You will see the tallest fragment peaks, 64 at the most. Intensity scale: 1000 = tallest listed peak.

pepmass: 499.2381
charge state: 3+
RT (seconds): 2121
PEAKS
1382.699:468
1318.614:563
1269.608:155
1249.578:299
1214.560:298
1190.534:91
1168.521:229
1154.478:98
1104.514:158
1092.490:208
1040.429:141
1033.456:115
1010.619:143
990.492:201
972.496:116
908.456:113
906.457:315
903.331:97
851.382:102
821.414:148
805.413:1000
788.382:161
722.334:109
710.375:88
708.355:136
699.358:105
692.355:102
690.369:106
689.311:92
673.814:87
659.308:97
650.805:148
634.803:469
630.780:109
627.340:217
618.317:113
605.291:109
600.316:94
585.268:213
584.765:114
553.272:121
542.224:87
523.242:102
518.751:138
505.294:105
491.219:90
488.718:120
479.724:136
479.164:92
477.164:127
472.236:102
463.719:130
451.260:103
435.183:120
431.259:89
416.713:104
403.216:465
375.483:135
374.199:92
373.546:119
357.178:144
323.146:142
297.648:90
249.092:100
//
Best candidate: IDVDM[Oxidation]TPEEFRK (highly likely, 90%)
Molecular formula: C64H102N16O23S
Calculated mass: 1494.7024 Da
Precursor mass error: -6.7 ppm
Bond coverage: 4 of 11
Stretches of unproven order: I1-V3, D4-M5, E8-K12
Peak identities: y5 at 708.355 | y6 at 805.413 | y6(2+) at 403.216 | y7 at 906.457 | y9 at 1168.521 | y9(2+) at 584.765 | y6-17 at 788.382 | y10-18 at 1249.578 | y11-64 at 1318.614 | int DVDM[Oxidation] at 477.164 | int PEEFR at 659.308

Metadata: Digestion was done with trypsin. The mass spectrometer was timsTOF Pro.